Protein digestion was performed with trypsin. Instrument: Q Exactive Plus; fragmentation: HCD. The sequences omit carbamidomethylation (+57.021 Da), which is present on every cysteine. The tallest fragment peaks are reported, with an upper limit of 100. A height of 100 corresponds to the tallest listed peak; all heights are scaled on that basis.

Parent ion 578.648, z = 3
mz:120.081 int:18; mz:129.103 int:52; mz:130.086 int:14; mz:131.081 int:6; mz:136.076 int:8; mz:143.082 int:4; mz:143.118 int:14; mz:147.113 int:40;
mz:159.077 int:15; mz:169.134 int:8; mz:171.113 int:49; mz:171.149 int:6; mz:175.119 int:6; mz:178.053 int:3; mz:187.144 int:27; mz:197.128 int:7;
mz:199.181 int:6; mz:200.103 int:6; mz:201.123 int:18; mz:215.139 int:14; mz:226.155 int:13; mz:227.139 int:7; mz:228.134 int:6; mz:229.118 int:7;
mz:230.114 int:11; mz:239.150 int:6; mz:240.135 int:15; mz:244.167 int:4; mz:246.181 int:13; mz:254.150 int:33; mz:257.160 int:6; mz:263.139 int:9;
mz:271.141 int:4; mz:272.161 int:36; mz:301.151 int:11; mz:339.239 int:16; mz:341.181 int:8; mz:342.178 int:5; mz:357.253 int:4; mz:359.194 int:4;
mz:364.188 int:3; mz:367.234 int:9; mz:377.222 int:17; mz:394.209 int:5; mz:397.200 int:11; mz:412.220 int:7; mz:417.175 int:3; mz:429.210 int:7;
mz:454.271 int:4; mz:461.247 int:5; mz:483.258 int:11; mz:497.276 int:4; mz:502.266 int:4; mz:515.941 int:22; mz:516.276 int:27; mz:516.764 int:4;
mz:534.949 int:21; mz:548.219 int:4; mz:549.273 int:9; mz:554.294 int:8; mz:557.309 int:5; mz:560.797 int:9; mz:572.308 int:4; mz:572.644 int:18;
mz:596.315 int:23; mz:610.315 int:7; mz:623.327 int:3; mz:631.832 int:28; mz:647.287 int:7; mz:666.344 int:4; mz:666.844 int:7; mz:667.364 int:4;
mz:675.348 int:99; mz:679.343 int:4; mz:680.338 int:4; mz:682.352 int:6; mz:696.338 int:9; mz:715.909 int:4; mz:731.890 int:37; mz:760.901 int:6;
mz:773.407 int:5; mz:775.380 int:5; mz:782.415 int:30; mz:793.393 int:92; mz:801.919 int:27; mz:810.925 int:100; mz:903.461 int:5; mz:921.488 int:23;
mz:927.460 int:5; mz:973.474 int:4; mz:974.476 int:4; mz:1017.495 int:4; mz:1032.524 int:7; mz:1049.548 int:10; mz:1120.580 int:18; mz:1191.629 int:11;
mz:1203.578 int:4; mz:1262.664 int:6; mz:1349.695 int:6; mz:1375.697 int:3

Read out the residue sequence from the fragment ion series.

Precursor neutral mass is 1732.922 Da (m/z 578.648, charge state 3+).

Here is the y series, read from the C-terminus and starting from water plus a proton (19.018):
y1 147.113: +128.095 = K
y2 246.181: +99.068 = V
y3 377.222: +131.041 = M
y5 549.273: +172.051 = a gap that could be D + G
y6 696.338: +147.065 = F
y7 793.393: +97.055 = P
y8 921.488: +128.095 = K
y9 1049.548: +128.060 = Q
y10 1120.580: +71.032 = A
y11 1191.629: +71.049 = A
y12 1262.664: +71.035 = A
y13 1349.695: +87.031 = S
From the last y ion up to MH+: 384.23 = an unresolved gap

b ladder from the N-terminus, baseline proton = 1.007:
b2 171.113: +170.106 = a gap that could be A + V, or G + L/I
b3 272.161: +101.048 = T

Joining the ladders at b 272.161 and y 1349.695: 113.08 = L/I

From these steps alone: (170.106 Da)TLSAAAQKPF(172.051 Da)MVK. Read L as L or I.

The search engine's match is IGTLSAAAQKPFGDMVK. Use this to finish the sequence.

The gap of 170.106 is IG, calculated 170.106.
The gap of 172.051 is GD, calculated 172.048.
The peptide's calculated mass is 1732.918 Da.

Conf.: almost certain, 99%
Labelled peaks:
y16^2: 810.925
y13^2: 675.348
y7: 793.393
y1-H2O: 129.103
b2: 171.113
y1: 147.113
y14^2: 731.890
b3: 272.161
b3-H2O: 254.150
y15^2: 782.415
y12^2: 631.832
y16-H2O^2: 801.919
y9-H2O^2: 516.276
internal-TL-CO: 187.144
y8: 921.488
y11^2: 596.315
F immonium: 120.081
prec-H2O^3: 572.644
y10: 1120.580
internal-LS: 201.123
y3: 377.222
internal-GT: 159.077
a2: 143.118
y1-NH3: 130.086
internal-TL: 215.139
y2: 246.181
internal-KP: 226.155
internal-SAAA: 301.151
y11: 1191.629
internal-SAA: 230.114
y7^2: 397.200
y9: 1049.548
y6: 696.338
b4-H2O: 367.234
y10^2: 560.797
y5: 549.273
y9-NH3: 1032.524
internal-PFGDMV: 647.287
internal-TL-H2O: 197.128
internal-GT-CO: 131.081
internal-AQ: 200.103
y12: 1262.664
internal-QK: 257.160
y13: 1349.695
y7-H2O: 775.380
y8^2: 461.247
y15-H2O^2: 773.407
internal-AAAQ: 342.178
b5-H2O: 454.271
internal-GTLS: 359.194
y13-H2O^2: 666.344
internal-PFGDM: 548.219
y9-NH3^2: 516.764
internal-AA: 143.082
internal-AAQ: 271.141
a3: 244.167
internal-PFGD: 417.175